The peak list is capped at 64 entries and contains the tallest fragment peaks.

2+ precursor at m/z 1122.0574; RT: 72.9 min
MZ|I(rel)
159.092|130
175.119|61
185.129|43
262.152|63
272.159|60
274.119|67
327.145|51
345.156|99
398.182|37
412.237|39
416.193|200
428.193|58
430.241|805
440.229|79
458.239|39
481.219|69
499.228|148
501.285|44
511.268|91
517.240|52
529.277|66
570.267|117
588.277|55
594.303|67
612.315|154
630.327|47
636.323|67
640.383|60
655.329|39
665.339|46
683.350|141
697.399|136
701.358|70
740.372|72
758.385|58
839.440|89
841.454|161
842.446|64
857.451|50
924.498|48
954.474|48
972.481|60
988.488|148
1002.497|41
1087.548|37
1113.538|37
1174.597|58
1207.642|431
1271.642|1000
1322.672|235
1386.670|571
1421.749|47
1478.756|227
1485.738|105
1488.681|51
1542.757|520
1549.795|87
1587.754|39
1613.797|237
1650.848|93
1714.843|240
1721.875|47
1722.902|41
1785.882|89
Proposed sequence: IASWATAGVDPSVM(+15.99)GSGPIPASR
P(correct): 99%
Molecular formula: C97H155N27O32S | Calculated monoisotopic mass: 2242.1052 Da | Explained intensity: 88% | Cleavages seen: 18 of 22 | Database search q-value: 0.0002
Labelled peaks: 159.092 (Imm-W), 175.119 (y1), 185.129 (b2), 262.152 (y2), 272.159 (b3), 274.119 (internal SW), 327.145 (internal ASW-H2O), 345.156 (internal ASW), 416.193 (internal ASWA), 430.241 (y4), 440.229 (b4-H2O), 458.239 (b4), 501.285 (a5), 511.268 (b5-H2O), 529.277 (b5), 612.315 (b6-H2O), 630.327 (b6), 636.323 (y13^2), 640.383 (y6), 683.350 (b7-H2O), 697.399 (y7), 701.358 (b7), 740.372 (b8-H2O), 758.385 (b8), 839.440 (b9-H2O), 841.454 (y9), 857.451 (b9), 954.474 (b10-H2O), 972.481 (b10), 988.488 (y10), 1087.548 (y11), 1113.538 (p-NH3^2), 1174.597 (y12), 1207.642 (y13-CH4SO), 1271.642 (y13), 1322.672 (y14-CH4SO), 1386.670 (y14), 1421.749 (y15-CH4SO), 1478.756 (y16-CH4SO), 1485.738 (y15), 1542.757 (y16), 1549.795 (y17-CH4SO), 1613.797 (y17), 1650.848 (y18-CH4SO), 1714.843 (y18), 1721.875 (y19-CH4SO), 1785.882 (y19)

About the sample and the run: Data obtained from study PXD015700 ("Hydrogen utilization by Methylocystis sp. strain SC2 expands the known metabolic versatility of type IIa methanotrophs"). The sample comes from Methylocystis hydrogenophila. Experimental condition: strain: SC2; material: cells. The protease here was trypsin. Acquisition was done on Q Exactive.